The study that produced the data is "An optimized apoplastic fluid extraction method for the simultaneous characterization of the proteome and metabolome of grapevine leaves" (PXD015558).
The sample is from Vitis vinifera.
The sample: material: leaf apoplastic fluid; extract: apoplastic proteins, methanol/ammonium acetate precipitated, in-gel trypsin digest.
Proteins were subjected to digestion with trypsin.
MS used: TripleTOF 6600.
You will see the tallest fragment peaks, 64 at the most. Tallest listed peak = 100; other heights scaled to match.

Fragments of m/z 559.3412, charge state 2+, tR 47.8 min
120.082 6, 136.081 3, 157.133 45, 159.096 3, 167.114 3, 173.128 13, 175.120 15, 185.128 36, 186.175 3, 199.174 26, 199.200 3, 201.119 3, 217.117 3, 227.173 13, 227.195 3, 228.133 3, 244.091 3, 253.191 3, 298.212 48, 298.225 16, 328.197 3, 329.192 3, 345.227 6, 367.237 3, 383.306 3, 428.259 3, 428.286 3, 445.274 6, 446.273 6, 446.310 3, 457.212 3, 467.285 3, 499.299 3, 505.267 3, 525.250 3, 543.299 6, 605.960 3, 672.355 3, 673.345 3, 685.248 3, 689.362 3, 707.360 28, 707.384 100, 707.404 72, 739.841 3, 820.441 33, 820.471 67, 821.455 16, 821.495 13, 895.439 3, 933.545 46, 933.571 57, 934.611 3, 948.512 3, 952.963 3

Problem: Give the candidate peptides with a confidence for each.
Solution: AIILFNTGLR
Match confidence: 99%

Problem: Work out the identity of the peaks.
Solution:
* 175.12 = y1
* 345.23 = y3
* 446.27 = y4
* 707.38 = y6
* 820.47 = y7
* 933.55 = y8
* 467.29 = y8^2
* 185.13 = b2
* 298.21 = b3
* 328.20 = y3-NH3
* 428.26 = y4-H2O
* 543.30 = y5-NH3
* 689.36 = y6-H2O
* 167.11 = b2-H2O
* 157.13 = a2
* 227.17 = internal II
* 120.08 = imm. F

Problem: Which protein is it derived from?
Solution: GDSL esterase/lipase (VvCHDp001180_1, A0A438H072), residues 261 to 270; the same sequence is also encoded elsewhere (other genes: 1).

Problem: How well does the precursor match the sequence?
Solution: Calculated m/z 559.3400 implies an error of +2.1 ppm.